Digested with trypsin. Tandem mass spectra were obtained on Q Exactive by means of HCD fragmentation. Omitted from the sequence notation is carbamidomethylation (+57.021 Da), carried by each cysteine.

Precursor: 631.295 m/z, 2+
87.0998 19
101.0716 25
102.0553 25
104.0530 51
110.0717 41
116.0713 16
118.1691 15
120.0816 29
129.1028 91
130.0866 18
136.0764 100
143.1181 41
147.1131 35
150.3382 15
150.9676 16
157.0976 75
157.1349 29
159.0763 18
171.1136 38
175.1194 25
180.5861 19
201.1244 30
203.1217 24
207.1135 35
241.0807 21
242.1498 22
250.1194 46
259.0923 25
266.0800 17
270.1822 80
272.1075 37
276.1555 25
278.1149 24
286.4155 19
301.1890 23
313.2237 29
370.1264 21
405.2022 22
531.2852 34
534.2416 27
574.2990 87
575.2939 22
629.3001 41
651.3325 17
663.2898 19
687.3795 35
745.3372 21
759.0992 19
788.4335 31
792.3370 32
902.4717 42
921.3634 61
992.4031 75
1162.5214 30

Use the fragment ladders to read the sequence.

Precursor m/z 631.295, charge 2+, neutral mass 1260.575 Da.

y ions, from the C-terminus, starting at water plus a proton (19.018):
y1 147.1131: +128.0953 = K
y2 276.1555: +129.0424 = E
y3 405.2022: +129.0467 = E
y4 534.2416: +129.0394 = E
y5 663.2898: +129.0482 = E
y6 792.3370: +129.0472 = E
y7 921.3634: +129.0264 = E
y8 992.4031: +71.0397 = A
y10 1162.5214: +170.1183 = possibly A + V, or G + L/I
Last y -> MH+ (whole peptide): 99.06 = V

b-ion ladder, read starting at the N-terminus, from a single proton (1.007):
b ion 157.0976: +156.0903 = possibly R, or G + V
b ion 270.1822: +113.0846 = L/I

Across the two ladders, b 157.0976 to the complement of y 1162.5214: 57.03 = G

Match: VGLAEEEEEEK, calculated mass 1260.572 Da. Telling L from I takes more than these masses.

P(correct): 99%
Peak annotations: 129.1028 [a2]; 270.1822 [b3]; 992.4031 [y8]; 157.0976 [b2]; 921.3634 [y7]; 147.1131 [y1]; 792.3370 [y6]; 1162.5214 [y10]; 534.2416 [y4]; 102.0553 [E immonium]; 276.1555 [y2]; 405.2022 [y3]; 242.1498 [GLA internal]; 663.2898 [y5]; 130.0866 [y1-NH3]